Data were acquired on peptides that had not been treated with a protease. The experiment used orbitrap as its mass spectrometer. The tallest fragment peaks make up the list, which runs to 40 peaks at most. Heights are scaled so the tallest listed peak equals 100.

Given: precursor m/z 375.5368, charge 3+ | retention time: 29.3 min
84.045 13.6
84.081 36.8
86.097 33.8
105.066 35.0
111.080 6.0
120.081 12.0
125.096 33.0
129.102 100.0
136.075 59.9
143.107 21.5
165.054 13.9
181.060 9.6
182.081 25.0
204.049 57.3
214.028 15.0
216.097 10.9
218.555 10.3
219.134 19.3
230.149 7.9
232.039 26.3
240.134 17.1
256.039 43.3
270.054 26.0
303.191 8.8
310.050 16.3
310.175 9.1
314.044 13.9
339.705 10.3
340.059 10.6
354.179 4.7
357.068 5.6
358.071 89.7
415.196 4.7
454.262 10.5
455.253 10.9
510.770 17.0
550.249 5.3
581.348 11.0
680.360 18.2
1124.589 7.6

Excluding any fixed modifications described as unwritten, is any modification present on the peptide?
No, none.

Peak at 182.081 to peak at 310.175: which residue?
The spacing comes out at 128.094. That corresponds to lysine (K), residue mass 128.095.

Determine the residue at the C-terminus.
That is tyrosine (Y).

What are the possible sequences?
SQTKLQEKY, 0.99

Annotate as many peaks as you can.
182.081 y1+ | 310.175 y2+ | 680.360 y5+ | 455.253 y7++ | 216.097 b2+ | 550.249 y4-NH3+ | 510.770 y8-NH3++ | 1124.589 prec+ | 84.045 imm(E-H2O) | 84.081 imm(K-NH3) | 86.097 imm(L/I) | 136.075 imm(Y)

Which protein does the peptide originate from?
Mast/stem cell growth factor receptor Kit (KIT, P10721), residues 251 to 259.

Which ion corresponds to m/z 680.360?
m/z 680.360 = y5+; the last 5 residues (LQEKY), charge 1+.